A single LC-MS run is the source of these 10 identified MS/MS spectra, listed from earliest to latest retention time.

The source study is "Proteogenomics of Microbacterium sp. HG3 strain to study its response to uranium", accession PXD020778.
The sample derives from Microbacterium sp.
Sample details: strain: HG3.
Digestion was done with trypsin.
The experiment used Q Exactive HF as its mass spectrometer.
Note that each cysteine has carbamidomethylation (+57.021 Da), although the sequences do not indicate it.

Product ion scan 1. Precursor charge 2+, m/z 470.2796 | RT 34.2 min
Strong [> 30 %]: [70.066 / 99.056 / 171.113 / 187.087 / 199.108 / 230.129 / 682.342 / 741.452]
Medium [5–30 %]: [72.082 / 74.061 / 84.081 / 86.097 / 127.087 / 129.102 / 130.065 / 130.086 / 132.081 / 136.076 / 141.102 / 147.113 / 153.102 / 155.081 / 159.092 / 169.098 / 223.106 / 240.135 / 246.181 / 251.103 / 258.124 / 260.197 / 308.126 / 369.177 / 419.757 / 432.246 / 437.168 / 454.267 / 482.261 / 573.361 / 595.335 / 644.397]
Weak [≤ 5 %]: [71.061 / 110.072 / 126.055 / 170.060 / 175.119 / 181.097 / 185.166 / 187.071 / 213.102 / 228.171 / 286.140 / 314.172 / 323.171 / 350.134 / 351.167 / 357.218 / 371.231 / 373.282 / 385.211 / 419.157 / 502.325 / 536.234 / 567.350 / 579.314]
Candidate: TPPAAELIK
Confidence: 99%
Chemical formula: C43H74N10O13
Backbone bonds with an ion: 8 of 8
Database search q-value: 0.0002
What each peak is:
y1 147.113
y2 260.197
y3 373.282
y4 502.325
y5 573.361
y6 644.397
y7 741.452
y7^2+ 371.231
y8^2+ 419.757
b2 199.108
y1-H2O 129.102
y1-NH3 130.086
b2-H2O 181.097
a1 74.061
a2 171.113
internal PA-CO 141.102
internal PA 169.098
internal PAA 240.135
internal AEL 314.172
internal PAAE 369.177
internal AAEL 385.211
internal PAAEL 482.261
internal PPAAEL 579.314
imm(P) 70.066
imm(K-NH3) 84.081
imm(L/I) 86.097

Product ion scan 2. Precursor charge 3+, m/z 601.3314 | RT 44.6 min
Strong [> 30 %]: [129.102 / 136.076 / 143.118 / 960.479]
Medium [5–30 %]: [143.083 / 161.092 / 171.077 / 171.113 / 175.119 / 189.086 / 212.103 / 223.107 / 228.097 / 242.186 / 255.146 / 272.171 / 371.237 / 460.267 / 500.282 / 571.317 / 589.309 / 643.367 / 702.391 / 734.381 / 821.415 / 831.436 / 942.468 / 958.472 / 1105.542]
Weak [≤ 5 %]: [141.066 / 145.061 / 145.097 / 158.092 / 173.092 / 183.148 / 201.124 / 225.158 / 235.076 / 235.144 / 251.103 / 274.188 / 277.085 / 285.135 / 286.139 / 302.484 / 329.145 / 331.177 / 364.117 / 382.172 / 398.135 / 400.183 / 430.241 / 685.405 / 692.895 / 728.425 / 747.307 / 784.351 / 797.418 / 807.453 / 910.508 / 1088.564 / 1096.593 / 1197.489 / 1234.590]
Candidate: TSGTAVTASVLEVRPTGR
Confidence: 90%
Chemical formula: C75H132N24O27
Backbone bonds with an ion: 7 of 17
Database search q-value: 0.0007
What each peak is:
y1 175.119
y4 430.241
y6 685.405
y12^2+ 643.367
y13^2+ 692.895
y14^2+ 728.425
y16^2+ 807.453
b2 189.086
y1-NH3 158.092
y7-NH3 797.418
y8-NH3 910.508
y10-NH3 1096.593
b2-H2O 171.077
b3-H2O 228.097
b4-H2O 329.145
b5-H2O 400.183
a2 161.092
Likely also present: AVYSM[+15.9949]EFHSYAEVPR, 3+, precursor 601.28. Ions: b2 171.113, y2 272.171, y4 500.282, y5 571.317, y6 734.381, y7 821.415, y8 958.472, y9 1105.542, y10 1234.590

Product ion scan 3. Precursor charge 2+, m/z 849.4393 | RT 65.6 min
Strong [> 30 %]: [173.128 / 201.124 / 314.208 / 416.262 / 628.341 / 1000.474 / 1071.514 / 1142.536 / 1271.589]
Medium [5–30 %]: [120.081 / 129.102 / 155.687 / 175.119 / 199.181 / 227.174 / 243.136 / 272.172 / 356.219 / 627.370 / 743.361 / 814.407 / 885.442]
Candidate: TVLLEAADAADPDAAVR
Confidence: 99%
Chemical formula: C72H120N20O27
Backbone bonds with an ion: 12 of 16
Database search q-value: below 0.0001
What each peak is:
y1 175.119
y4 416.262
y6 628.341
y7 743.361
y8 814.407
y9 885.442
y10 1000.474
y11 1071.514
y12 1142.536
y13 1271.589
b2 201.124
b3 314.208
b6 627.370
a2 173.128
internal LL-CO 199.181
internal LL 227.174
internal LE 243.136
internal LLE 356.219

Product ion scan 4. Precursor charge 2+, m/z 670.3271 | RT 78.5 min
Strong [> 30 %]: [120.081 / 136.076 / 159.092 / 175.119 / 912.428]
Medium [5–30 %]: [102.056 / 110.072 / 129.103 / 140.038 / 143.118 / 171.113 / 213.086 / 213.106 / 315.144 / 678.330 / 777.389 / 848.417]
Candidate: AGWLAYVEAM[+15.9949]GR
Confidence: 90%
Chemical formula: C60H90N16O17S
Backbone bonds with an ion: 4 of 11
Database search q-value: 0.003
What each peak is:
y1 175.119
y6 678.330
y8 912.428
b3 315.144
y7-CH4SO 777.389
imm(E) 102.056
imm(Y) 136.076
imm(W) 159.092

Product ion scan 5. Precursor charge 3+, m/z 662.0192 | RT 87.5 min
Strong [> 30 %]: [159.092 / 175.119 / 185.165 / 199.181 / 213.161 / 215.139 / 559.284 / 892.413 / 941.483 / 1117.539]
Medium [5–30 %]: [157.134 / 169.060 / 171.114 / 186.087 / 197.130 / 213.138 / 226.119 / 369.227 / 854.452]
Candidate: VLIVVEDVPQFADSPAER
Confidence: 90%
Chemical formula: C89H142N22O29
Backbone bonds with an ion: 5 of 17
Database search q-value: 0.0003
What each peak is:
y1 175.119
y5 559.284
y8 892.413
y10 1117.539
b2 213.161
a2 185.165
internal VP 197.130
internal PQ 226.119

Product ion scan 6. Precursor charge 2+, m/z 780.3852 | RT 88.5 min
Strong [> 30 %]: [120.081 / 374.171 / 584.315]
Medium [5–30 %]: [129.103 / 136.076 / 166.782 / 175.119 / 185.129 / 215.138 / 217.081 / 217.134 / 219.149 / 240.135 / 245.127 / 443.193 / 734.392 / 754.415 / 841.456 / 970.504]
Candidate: [-17.0265]-QYAPFESGLPGPTGR
Confidence: 90%
Chemical formula: C71H102N18O22
Backbone bonds with an ion: 6 of 14
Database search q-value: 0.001
What each peak is:
y1 175.119
y6 584.315
y8 754.415
y9 841.456
y10 970.504
b4 443.193
internal ES 217.081
internal PF-CO 217.134
internal PF 245.127
internal PFE 374.171
imm(F) 120.081
imm(Y) 136.076

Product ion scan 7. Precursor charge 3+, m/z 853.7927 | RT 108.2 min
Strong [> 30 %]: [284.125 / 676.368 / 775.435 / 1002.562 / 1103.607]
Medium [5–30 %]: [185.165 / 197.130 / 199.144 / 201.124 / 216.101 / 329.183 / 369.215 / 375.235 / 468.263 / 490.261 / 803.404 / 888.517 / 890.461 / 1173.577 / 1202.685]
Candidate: VVSTVQEFPADLAVTNLVSVDVTR
Confidence: 90%
Chemical formula: C113H187N29O38
Backbone bonds with an ion: 11 of 23
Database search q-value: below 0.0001
What each peak is:
y3 375.235
y4 490.261
y6 676.368
y7 775.435
y8 888.517
y9 1002.562
y10 1103.607
y11 1202.685
b2 199.144
b8 890.461
b11 1173.577
b4-H2O 369.215
internal TV 201.124
internal PAD 284.125
internal TVQ 329.183

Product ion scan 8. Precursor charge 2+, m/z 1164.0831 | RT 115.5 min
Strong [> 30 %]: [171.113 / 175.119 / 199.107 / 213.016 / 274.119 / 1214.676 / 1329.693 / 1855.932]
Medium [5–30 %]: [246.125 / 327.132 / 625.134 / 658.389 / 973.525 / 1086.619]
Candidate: SWPTPDGGSIDQLSEVIEQIR
Confidence: 90%
Chemical formula: C101H159N27O36
Backbone bonds with an ion: 8 of 20
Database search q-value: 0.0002
What each peak is:
y1 175.119
y5 658.389
y8 973.525
y9 1086.619
y10 1214.676
y11 1329.693
y17 1855.932
b2 274.119
a2 246.125
internal PT-CO 171.113
internal PT 199.107
internal PDGG 327.132

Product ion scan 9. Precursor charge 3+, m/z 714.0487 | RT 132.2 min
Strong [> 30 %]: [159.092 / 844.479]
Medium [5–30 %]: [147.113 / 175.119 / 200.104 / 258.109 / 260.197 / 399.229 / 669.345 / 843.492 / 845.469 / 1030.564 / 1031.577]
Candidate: AAGADIVAIAADAWGEADLVIK
Confidence: 90%
Chemical formula: C96H154N24O31
Backbone bonds with an ion: 5 of 21
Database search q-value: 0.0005
What each peak is:
y1 147.113
y2 260.197
y8 844.479
y9 1030.564
b3 200.104
internal AAD 258.109
imm(W) 159.092

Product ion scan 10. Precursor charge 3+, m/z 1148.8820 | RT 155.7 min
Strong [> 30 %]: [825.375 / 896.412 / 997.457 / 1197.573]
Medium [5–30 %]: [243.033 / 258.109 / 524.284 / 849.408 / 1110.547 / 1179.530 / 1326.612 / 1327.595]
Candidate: AEGVSYEIGSGELLEGIDDAIESLTAGEDTTFR
Confidence: 90%
Chemical formula: C147H230N36O59
Backbone bonds with an ion: 10 of 32
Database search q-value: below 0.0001
What each peak is:
y4 524.284
y7 825.375
y8 896.412
y9 997.457
y10 1110.547
y11 1197.573
y12 1326.612
b3 258.109
b8 849.408
b12 1179.530